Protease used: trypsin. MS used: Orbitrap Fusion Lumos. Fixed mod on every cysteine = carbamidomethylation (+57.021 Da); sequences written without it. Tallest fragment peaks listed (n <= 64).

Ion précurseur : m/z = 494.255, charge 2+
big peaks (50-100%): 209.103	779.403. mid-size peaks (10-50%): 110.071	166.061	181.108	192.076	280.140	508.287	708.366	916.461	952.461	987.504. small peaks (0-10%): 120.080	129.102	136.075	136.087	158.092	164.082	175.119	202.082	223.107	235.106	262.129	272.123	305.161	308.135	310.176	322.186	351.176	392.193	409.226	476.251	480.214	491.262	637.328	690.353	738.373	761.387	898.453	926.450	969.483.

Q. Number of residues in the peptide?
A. It has 9 residues.

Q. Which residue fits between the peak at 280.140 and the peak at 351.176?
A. Gap 71.036: alanine (A), residue mass 71.037.

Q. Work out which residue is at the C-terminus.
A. Arginine, R.

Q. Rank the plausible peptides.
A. AHAAEVSFR
Estimated confidence: very strong
Lower-ranked matches: -

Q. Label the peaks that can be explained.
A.
110.071: imm. H
120.080: imm. F
158.092: y1-NH3
175.119: y1
181.108: a2
209.103: b2
235.106: SF internal
262.129: b3-H2O
272.123: AAE internal
280.140: b3
305.161: y2-NH3
322.186: y2
351.176: b4
392.193: y3-NH3
480.214: b5
491.262: y4-NH3
508.287: y4
637.328: y5
690.353: y6-H2O
708.366: y6
761.387: y7-H2O
779.403: y7
898.453: y8-H2O
916.461: y8
987.504: prec